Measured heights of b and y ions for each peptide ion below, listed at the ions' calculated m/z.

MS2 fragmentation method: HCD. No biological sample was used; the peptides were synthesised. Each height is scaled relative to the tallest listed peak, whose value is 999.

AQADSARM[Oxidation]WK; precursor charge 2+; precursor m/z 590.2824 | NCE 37
147.11 214 y1
200.10 999 b2
271.14 163 b3
397.70 105 y6 2+
490.73 130 y8 2+
794.40 157 y6
847.37 83 b8
909.42 188 y7
980.46 440 y8

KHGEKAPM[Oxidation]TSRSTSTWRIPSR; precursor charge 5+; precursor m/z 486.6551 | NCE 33
175.12 435 y1
180.11 26 y3 2+
266.16 86 b2
290.66 64 b5 2+
323.18 20 b3
326.18 112 b6 2+
359.20 173 y3
407.74 20 y6 2+
452.23 126 b4
472.29 91 y4
478.59 144 y12 3+
501.78 72 y8 2+
512.27 274 y13 3+
539.27 48 b15 3+
552.30 66 y9 2+
561.29 259 y14 3+
580.32 68 b5
593.64 999 y15 3+
595.82 108 y10 2+
617.32 370 y16 3+
651.36 53 b6
660.01 128 y17 3+
703.03 34 y18 3+
722.04 140 y19 3+

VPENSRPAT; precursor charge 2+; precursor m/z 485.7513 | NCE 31
120.07 15 y1
191.10 2 y2
197.13 36 b2
288.16 33 y3
326.17 8 b3
426.22 4 b8 2+
436.22 999 y8 2+
440.21 4 b4
444.26 16 y4
531.29 61 y5
645.33 344 y6
683.35 7 b6
774.37 418 y7
871.43 190 y8

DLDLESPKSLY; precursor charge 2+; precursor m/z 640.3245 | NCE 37
182.08 373 y1
229.12 999 b2
344.15 943 b3
457.23 50 b4
510.29 139 y4
586.27 35 b5
607.34 577 y5
673.30 28 b6
694.38 252 y6
823.42 72 y7
936.50 48 y8
985.48 82 b9
1051.53 98 y9
1098.57 19 b10

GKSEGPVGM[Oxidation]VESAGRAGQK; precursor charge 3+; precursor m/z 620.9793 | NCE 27
147.11 52 y1
186.12 353 b2
273.16 48 b3
387.71 52 y8 2+
402.20 86 b4
430.20 23 b9 2+
452.24 35 y9 2+
459.22 37 b5
479.74 25 b10 2+
501.77 45 y10 2+
575.29 23 y11 2+
603.80 101 y12 2+
616.35 57 y6
653.33 38 y13 2+
655.34 41 b7
687.39 51 y7
701.86 191 y14 2+
730.37 429 y15 2+
774.42 119 y8
794.89 187 y16 2+
838.41 999 y17 2+
857.91 51 b18 2+
859.40 50 b9
903.46 75 y9
958.47 21 b10
1087.51 29 b11

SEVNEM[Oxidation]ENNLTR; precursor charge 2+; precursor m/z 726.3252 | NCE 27
175.12 172 y1
217.08 999 b2
276.17 368 y2
316.15 242 b3
389.25 173 y3
430.19 108 b4
447.21 27 y7 2+
503.29 155 y4
511.73 63 y8 2+
559.24 129 b5
568.75 250 y9 2+
617.34 305 y5
618.29 410 y10 2+
682.81 16 y11 2+
706.27 38 b6
746.38 416 y6
835.31 23 b7
893.41 533 y7
949.36 14 b8
1022.46 384 y8
1063.40 18 b9
1136.50 629 y9
1176.48 37 b10
1235.57 146 y10

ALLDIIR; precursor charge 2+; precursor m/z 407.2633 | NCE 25
175.12 27 y1
185.13 320 b2
288.20 36 y2
298.21 21 b3
315.20 69 y5 2+
371.74 28 y6 2+
401.29 140 y3
413.24 15 b4
516.31 407 y4
526.32 3 b5
629.40 999 y5
742.48 30 y6